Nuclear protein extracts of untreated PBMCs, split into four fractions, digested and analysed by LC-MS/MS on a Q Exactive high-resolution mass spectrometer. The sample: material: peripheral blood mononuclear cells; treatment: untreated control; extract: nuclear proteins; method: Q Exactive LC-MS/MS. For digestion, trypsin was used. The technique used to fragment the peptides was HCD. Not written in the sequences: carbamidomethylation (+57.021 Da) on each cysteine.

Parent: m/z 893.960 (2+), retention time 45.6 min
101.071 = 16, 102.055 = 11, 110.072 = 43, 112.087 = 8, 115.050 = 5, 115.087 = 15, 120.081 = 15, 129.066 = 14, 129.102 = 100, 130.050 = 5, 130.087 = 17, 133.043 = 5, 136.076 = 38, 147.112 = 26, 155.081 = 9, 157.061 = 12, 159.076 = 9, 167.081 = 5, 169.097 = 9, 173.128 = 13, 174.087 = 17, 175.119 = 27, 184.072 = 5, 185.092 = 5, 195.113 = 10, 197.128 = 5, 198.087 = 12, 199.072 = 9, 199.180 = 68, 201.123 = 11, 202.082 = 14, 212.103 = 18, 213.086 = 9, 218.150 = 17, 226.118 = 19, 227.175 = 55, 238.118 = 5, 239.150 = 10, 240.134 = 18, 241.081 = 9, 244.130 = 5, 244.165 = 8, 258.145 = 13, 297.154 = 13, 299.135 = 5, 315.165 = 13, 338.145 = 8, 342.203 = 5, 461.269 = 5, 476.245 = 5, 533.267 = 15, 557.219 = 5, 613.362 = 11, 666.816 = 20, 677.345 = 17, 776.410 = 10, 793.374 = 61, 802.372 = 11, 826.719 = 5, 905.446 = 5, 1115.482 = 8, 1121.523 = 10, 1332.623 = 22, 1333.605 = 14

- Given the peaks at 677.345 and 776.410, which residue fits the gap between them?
  The step is 99.065; valine (V) has residue mass 99.068 and matches it.

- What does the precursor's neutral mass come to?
  The value is 1785.905 Da, the product of (m/z − 1.00728) and 2.

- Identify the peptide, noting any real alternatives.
  ILLDPNSEEVSEKDAK (0.99)

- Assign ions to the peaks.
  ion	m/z
imm(E)	102.055
y1-H2O	129.102
y1-NH3	130.087
y1	147.112
a2	199.180
y2-NH3	201.123
y2	218.150
b2	227.175
int(PNS)	299.135
y3-H2O	315.165
int(LLD)	342.203
y4	461.269
int(PNSEE)	557.219
y12++	666.816
y6	677.345
y7	776.410
y8	905.446
y10	1121.523
y12	1332.623

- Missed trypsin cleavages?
  After K13; 1 in total.

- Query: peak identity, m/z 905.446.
  m/z 905.446 is labelled y8, which refers to the last 8 residues (EVSEKDAK), charge 1+.

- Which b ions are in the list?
  b2.